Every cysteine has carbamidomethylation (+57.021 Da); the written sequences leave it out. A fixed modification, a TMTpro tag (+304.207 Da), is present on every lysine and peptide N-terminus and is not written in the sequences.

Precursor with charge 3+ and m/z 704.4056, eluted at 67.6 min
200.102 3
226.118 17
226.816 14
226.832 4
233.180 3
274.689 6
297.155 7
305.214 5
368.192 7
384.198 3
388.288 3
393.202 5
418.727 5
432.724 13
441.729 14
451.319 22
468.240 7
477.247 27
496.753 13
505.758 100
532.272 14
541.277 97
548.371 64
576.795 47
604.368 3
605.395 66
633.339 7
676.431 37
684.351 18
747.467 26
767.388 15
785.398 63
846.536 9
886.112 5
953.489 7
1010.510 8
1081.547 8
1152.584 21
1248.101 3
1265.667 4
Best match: YTDTPAGAALVAAGPK
Match confidence: very high
Modified residues: only the fixed ones
Error: +1.4 ppm
Intensity explained: 52%
Cleavages seen: 12 of 15
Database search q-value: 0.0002
Order not fixed by the main ion series: Y1-D3, P5-A6
Marked peaks: y1 +K at 451.319, y2 +P at 548.371, y2(2+) at 274.689, y3 +G at 605.395, y4 +A at 676.431, y5 +A at 747.467, y6 +V at 846.536, b3 +YTD at 684.351, b4 +T at 785.398, b6 +PA at 953.489, b7 +G at 1010.510, b8 +A at 1081.547, b9 +A at 1152.584, b10 +L at 1265.667, b4-H2O at 767.388, int(AGA) at 200.102, int(PAG) at 226.118, int(PAGA) at 297.155, int(PAGAA) at 368.192, cleaved tag at 305.214

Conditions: Proteolysis was carried out with trypsin. Data acquired on Orbitrap Fusion Lumos.